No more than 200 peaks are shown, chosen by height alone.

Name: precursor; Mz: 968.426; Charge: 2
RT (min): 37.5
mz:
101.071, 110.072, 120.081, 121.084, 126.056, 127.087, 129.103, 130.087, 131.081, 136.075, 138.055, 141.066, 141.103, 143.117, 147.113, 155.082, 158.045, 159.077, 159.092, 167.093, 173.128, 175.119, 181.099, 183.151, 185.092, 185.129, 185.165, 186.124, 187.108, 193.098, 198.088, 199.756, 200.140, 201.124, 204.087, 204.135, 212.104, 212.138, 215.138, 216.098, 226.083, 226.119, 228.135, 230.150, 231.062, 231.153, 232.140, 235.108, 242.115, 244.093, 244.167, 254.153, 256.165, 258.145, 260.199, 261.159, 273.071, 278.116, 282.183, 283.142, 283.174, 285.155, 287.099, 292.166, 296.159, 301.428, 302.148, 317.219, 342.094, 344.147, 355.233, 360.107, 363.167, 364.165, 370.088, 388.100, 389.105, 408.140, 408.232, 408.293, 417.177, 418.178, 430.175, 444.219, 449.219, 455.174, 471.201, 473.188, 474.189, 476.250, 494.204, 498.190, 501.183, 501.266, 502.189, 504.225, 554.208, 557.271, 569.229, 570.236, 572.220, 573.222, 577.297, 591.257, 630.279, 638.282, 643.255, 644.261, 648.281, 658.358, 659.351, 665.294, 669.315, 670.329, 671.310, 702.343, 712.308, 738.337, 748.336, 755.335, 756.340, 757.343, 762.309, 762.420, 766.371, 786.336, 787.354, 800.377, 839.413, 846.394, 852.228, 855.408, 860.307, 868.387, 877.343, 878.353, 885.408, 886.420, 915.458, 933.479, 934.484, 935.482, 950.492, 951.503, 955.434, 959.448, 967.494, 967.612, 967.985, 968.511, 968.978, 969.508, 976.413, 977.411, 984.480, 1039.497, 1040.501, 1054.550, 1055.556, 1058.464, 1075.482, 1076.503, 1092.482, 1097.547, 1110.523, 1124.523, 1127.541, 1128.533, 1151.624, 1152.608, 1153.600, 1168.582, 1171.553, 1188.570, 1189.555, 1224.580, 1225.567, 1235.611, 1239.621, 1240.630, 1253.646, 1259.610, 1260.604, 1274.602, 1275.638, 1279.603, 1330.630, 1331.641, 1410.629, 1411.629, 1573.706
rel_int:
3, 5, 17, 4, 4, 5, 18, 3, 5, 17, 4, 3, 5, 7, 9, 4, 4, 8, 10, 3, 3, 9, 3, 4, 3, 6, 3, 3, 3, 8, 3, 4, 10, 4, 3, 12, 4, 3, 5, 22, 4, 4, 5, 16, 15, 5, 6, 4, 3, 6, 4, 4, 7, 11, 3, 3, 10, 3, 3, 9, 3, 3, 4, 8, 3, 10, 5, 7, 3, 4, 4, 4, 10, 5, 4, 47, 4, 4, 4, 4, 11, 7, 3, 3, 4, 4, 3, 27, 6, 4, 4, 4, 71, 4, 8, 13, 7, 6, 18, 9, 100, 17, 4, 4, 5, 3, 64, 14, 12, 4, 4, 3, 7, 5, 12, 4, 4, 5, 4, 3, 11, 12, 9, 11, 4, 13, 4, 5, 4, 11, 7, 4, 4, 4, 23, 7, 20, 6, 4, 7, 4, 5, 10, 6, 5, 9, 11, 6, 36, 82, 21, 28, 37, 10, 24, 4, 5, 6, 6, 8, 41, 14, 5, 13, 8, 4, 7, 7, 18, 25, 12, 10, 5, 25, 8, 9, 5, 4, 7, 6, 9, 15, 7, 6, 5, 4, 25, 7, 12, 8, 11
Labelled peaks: 175.119 (y1 +R) | 762.420 (y6) | 950.492 (y8 +ST) | 1110.523 (y9 +C[Carbamidomethyl]) | 1224.580 (y10 +N) | 1410.629 (y12 +GE) | 1573.706 (y13 +Y) | 787.354 (y13^2) | 159.077 (b1 +[Carbamidomethyl]-T) | 216.098 (b2 +G) | 363.167 (b3 +F) | 712.308 (b6 +YGE) | 933.479 (y8-NH3) | 198.088 (b2-H2O) | 131.081 (a1) | 120.081 (imm(F)) | 136.075 (imm(Y)) | 121.084 (imm(F)+i) | 934.484 (y8-NH3+i) | 935.482 (y8-NH3+2i) | 951.503 (y8+i) | 1411.629 (y12+i)
Likeliest peptide: [Carbamidomethyl]-TGFYGENC[Carbamidomethyl]STPEFLTR (long shot)
Neutral mass: 1934.837 Da

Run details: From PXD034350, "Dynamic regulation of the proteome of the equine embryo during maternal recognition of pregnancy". organism=Equus caballus. Cleavage enzyme: trypsin. Instrument used: Q Exactive HF. Fragmentation used: HCD.